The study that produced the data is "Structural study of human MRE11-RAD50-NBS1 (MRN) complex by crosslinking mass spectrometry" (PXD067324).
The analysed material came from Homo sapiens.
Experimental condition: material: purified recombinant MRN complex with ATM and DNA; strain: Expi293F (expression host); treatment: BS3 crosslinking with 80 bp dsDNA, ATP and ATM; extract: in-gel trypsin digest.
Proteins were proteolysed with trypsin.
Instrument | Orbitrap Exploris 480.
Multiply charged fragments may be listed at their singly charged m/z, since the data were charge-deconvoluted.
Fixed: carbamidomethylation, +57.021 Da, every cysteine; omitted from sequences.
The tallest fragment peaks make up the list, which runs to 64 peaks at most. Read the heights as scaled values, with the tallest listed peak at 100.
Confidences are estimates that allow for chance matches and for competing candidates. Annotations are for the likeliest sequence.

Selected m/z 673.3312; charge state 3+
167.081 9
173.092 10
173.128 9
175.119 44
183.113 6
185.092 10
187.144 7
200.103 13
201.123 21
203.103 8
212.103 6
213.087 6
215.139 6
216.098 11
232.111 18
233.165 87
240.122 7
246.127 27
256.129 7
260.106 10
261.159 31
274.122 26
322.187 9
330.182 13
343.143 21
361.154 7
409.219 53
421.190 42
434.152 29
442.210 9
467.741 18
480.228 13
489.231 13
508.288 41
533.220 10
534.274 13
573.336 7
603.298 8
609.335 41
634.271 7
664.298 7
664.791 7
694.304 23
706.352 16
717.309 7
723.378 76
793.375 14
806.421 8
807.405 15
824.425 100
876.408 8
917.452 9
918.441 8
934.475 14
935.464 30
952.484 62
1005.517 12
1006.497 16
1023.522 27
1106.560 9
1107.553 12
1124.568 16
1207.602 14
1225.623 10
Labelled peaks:
mz,ion
173.092,int TA
173.128,int VT-CO
175.119,y_1
183.113,int VT-H2O
185.092,int TT-H2O
200.103,int AQ
201.123,int VT
203.103,int TT
216.098,int TN
232.111,int CV-CO
233.165,a_2
246.127,int LC-CO
260.106,int CV
261.159,b_2
274.122,int LC
322.187,y_2
343.143,int CVT-H2O
361.154,int CVT
409.219,y_3
421.190,b_3
434.152,int CLC
467.741,y_8-H2O 2+
508.288,y_4
533.220,int CLCV
534.274,b_4
609.335,y_5
694.304,b_5
706.352,y_6-NH3
723.378,y_6
793.375,b_6
806.421,y_7-H2O
807.405,y_7-NH3
824.425,y_7
876.408,b_7-H2O
934.475,y_8-H2O
935.464,y_8-NH3
952.484,y_8
1005.517,y_9-H2O
1006.497,y_9-NH3
1023.522,y_9
1106.560,y_10-H2O
1124.568,y_10
1207.602,y_11-H2O
1225.623,y_11
First choice: FLCLCVTTAQTNTVSFR
Confidence in the match: almost certain
Elemental formula: C87H140N24O27S2
Theoretical neutral mass: 2016.9761 Da
Error: -2.2 ppm
Backbone bonds with an ion: 15 of 16
Protein match: Serine-protein kinase ATM (ATM, Q13315)
Taxon: Homo sapiens
Order not shown by the fragments: F1-L2